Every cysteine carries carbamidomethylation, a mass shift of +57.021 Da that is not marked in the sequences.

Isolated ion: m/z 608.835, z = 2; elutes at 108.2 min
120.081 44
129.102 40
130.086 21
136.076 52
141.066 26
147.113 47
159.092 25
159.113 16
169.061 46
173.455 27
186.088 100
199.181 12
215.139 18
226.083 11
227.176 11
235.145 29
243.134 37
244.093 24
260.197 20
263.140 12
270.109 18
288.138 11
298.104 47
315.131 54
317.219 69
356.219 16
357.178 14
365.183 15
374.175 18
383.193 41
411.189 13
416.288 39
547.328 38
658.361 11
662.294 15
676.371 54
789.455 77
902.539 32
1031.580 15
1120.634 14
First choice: ANELLEMVGLK
Assignment confidence: very high, 99%
Formula: C53H93N13O17S
Matched intensity: 73%
Cleavages seen: 9 of 10
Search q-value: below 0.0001
Source protein: ABC transporter, ATP-binding protein (HMPREF0397_1342, D5RDQ7)
Protein positions: 123-133
Organism: Fusobacterium nucleatum
Order not fixed by the main ion series: A1-N2
Annotation: 129.102 is y1-H2O | 130.086 is y1-NH3 | 147.113 is y1 | 169.061 is b2-NH3 | 186.088 is b2 | 199.181 is int. LL-CO | 215.139 is int. EL-CO | 226.083 is int. NE-H2O | 227.176 is int. LL | 243.134 is int. EL | 244.093 is int. NE | 260.197 is y2 | 288.138 is int. MVG | 298.104 is b3-NH3 | 315.131 is b3 | 317.219 is y3 | 356.219 is int. ELL | 357.178 is int. NEL | 374.175 is int. LEM | 411.189 is b4-NH3 | 416.288 is y4 | 547.328 is y5 | 658.361 is y6-H2O | 676.371 is y6 | 789.455 is y7 | 902.539 is y8 | 1031.580 is y9

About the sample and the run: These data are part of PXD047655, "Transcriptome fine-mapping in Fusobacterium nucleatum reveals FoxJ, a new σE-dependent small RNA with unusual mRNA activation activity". The sample was taken from Fusobacterium nucleatum subsp. nucleatum ATCC 23726. Digestion: trypsin. Instrument and fragmentation method: Orbitrap Fusion, HCD.